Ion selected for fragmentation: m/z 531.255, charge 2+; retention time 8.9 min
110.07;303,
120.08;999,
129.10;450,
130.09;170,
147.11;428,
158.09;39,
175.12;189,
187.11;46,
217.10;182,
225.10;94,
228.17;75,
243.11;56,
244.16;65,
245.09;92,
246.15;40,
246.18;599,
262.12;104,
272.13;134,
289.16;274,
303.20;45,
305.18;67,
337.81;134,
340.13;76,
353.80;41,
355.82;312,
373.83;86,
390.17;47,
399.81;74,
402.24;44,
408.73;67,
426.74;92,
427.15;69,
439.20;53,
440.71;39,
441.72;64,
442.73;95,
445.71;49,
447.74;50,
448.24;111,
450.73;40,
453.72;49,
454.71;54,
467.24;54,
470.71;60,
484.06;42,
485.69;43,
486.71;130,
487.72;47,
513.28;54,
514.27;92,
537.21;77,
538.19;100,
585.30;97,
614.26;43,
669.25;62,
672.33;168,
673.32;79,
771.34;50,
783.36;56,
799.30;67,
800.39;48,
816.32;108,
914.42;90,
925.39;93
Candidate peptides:
* FNQSHSDVK (prob. 99%)
Modified residues: none
Intensity explained: 56%
Backbone bonds with an ion: 7 of 8
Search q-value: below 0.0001
Ion assignments:
mz,ion
110.07,immonium H
120.08,immonium F
129.10,y1-H2O
130.09,y1-NH3
147.11,y1
225.10,internal SH
228.17,y2-H2O
243.11,internal NQ
245.09,b2-NH3
246.18,y2
262.12,b2
340.13,internal HSD
390.17,b3
427.15,internal SHSD
448.24,y4
585.30,y5
614.26,b5
672.33,y6
783.36,y7-NH3
799.30,b7-NH3
800.39,y7
816.32,b7
914.42,y8

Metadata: Digested with trypsin. Instrument used: Q Exactive. Fragmentation used: HCD.